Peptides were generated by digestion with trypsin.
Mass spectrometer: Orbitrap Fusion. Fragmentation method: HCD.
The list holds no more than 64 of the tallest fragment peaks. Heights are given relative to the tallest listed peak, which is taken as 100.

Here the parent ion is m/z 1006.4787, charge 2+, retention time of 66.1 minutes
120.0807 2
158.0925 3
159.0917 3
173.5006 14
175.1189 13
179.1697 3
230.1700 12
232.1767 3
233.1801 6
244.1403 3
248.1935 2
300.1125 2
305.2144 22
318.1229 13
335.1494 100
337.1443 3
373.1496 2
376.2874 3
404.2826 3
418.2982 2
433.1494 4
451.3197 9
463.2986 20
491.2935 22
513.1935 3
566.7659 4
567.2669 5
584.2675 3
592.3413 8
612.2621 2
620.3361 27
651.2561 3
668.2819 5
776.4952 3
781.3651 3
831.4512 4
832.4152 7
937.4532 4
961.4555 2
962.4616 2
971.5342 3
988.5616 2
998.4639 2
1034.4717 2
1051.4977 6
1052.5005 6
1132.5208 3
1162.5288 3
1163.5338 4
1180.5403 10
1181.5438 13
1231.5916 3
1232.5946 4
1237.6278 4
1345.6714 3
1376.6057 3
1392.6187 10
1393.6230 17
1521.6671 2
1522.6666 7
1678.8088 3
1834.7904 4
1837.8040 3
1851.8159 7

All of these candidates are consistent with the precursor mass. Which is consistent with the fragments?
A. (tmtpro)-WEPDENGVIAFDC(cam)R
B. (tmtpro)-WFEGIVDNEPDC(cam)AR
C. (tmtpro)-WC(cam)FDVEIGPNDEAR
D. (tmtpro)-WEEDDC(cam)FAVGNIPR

A: (tmtpro)-WEPDENGVIAFDC(cam)R. Matched b and y ions stand at 15 for A, 4 for B, 4 for C and 6 for D.

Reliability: confident
Peak identities: imm F (120.08), y1-NH3 (158.09), imm W (159.09), y1 (175.12), whole tag (305.21), y2-NH3 (318.12), y2 (335.15), y3-NH3 (433.15), a1 (463.30), b1 (491.29), internal PDENG (513.19), a2 (592.34), internal PDENGV (612.26), b2 (620.34), y5-NH3 (651.26), y5 (668.28), y6 (781.37), b4 (832.42), y8 (937.45), b5 (961.46), b5 isotope (962.46), y9-NH3 (1034.47), y9 (1051.50), y9 isotope (1052.50), b7 (1132.52), y10-H2O (1162.53), y10 (1180.54), y10 isotope (1181.54), b8 (1231.59), b8 isotope (1232.59), y12 (1392.62), y13 (1521.67)